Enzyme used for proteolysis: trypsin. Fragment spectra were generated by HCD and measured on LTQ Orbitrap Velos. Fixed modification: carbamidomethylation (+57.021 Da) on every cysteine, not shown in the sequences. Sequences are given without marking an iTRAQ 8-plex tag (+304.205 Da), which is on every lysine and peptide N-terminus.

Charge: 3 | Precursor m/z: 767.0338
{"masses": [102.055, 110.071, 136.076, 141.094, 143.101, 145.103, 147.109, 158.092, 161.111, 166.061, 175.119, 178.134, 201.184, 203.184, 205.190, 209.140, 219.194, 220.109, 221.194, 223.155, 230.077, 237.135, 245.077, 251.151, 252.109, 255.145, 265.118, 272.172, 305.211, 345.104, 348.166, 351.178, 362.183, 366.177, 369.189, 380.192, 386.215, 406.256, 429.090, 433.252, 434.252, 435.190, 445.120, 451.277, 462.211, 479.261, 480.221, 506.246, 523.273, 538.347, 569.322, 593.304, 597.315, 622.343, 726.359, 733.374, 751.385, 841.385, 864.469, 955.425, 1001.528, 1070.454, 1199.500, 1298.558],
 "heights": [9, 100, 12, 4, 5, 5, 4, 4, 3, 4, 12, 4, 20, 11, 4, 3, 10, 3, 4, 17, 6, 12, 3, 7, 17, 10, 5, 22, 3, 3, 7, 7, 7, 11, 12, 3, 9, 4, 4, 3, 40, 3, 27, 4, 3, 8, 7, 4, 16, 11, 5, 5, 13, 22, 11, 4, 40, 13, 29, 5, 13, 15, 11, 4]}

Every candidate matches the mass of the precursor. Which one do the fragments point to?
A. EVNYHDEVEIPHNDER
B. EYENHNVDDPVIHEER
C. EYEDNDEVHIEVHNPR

Answer C: EYEDNDEVHIEVHNPR. Count of matched b and y ions: 2 for A, 4 for B and 16 for C.

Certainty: very strong, 99%
Assignments: 175.119 (y1 +R), 272.172 (y2 +P), 386.215 (y3 +N), 523.273 (y4 +H), 622.343 (y5 +V), 751.385 (y6 +E), 864.469 (y7 +I), 1001.528 (y8 +H), 434.252 (b1 +E), 597.315 (b2 +Y), 726.359 (b3 +E), 841.385 (b4 +D), 955.425 (b5 +N), 1070.454 (b6 +D), 1199.500 (b7 +E), 1298.558 (b8 +V), 158.092 (y1-NH3), 255.145 (y2-NH3), 369.189 (y3-NH3), 506.246 (y4-NH3), 733.374 (y6-H2O), 406.256 (a1), 569.322 (a2), 209.140 (VH-CO internal), 223.155 (HI-CO internal), 230.077 (DN internal), 237.135 (VH internal), 245.077 (ED internal), 251.151 (HI internal), 252.109 (HN internal), 345.104 (DND internal), 348.166 (EVH-H2O internal), 351.178 (VHN internal), 362.183 (HIE-H2O internal), 366.177 (EVH internal), 380.192 (HIE internal), 479.261 (EVHI internal), 480.221 (EVHN internal), 102.055 (imm(E)), 110.071 (imm(H)), 136.076 (imm(Y)), 305.211 (tag ion)